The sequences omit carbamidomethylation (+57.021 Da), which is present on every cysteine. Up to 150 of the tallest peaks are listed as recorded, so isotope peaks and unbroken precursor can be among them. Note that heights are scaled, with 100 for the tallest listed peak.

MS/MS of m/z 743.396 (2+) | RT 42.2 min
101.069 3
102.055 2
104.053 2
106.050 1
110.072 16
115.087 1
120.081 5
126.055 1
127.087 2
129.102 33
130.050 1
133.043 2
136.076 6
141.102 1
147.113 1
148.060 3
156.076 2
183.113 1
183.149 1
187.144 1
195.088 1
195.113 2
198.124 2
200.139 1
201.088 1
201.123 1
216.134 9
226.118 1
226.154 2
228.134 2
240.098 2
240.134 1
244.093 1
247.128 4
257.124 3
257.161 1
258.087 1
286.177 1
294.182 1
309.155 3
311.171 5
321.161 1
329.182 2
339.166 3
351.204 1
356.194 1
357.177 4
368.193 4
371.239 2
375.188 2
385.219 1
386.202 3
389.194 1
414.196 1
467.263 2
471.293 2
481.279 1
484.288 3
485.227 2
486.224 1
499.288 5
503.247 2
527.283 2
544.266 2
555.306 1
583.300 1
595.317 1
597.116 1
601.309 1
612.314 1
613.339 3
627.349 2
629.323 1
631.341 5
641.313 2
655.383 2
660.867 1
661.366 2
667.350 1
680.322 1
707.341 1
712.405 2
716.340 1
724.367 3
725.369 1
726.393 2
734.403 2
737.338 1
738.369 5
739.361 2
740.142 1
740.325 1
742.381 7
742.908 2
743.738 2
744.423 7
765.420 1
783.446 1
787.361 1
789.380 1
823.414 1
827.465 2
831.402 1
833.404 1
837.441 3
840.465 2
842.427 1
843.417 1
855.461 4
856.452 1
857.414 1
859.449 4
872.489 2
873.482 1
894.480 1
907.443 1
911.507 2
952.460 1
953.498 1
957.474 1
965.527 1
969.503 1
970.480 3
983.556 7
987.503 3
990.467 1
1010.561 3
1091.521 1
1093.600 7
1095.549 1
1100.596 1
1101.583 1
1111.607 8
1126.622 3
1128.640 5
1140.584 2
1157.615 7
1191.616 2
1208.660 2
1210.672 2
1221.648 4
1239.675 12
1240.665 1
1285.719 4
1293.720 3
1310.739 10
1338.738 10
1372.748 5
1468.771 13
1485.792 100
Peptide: (+42.01)-ASKGLQDLKQQVE
P(correct): 99%
Mods: acetylation on the N-terminus
Molecular formula: C63H108N18O23
Monoisotopic mass: 1484.7835 Da
Backbone bonds with an ion: 11 of 12
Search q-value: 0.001
Species: Homo sapiens
Measured neutral mass: 1484.777 Da
Order not shown by the fragments: D7-L8
Explained peaks: 1485.792 prec, 1239.675 b11, 1338.738 b12, 1310.739 a12, 1111.607 b10, 1157.615 y10, 1093.600 b10-H2O, 983.556 b9, 631.341 y5, 499.288 b5, 311.171 b3-H2O, 1372.748 y12, 1221.648 b11-H2O, 859.449 y7, 855.461 b8, 368.193 b4-H2O, 247.128 y2, 1285.719 y11, 357.177 y3-H2O, 987.503 y8, 386.202 b4, 724.367 b7-H2O, 148.060 y1, 484.288 internal KQQV, 613.339 y5-H2O, 837.441 b8-H2O, 970.480 y8-NH3, 485.227 y4-H2O, 627.349 b6, 102.055 Imm-E, 503.247 y4, 734.403 prec-H2O(2+), 471.293 a5, 661.366 b12-NH3(2+), 375.188 y3, 1140.584 y10-NH3, 827.465 a8, 329.182 b3, 481.279 b5-H2O, 965.527 b9-H2O, 725.369 b7-H2O isotope, 660.867 b12-H2O(2+), 356.194 internal QQV, 1100.596 y9, 842.427 y7-NH3, 130.050 y1-H2O, 486.224 y4-NH3, 385.219 internal KQQ, 201.088 b2, 414.196 internal GLQD, 969.503 y8-H2O

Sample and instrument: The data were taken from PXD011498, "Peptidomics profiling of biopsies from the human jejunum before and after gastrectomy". Organism: Homo sapiens. Biopsies were homogenised in 6 M guanidine HCl, proteins were precipitated with 80% acetonitrile, and peptides were cleaned by HLB micro-elution SPE, then reduced and alkylated. Nano/normal-flow LC-MS/MS ran on a Q Exactive Plus with data-dependent acquisition; peptides were identified in Peaks. The spectra come from peptides that were not subjected to protease digestion.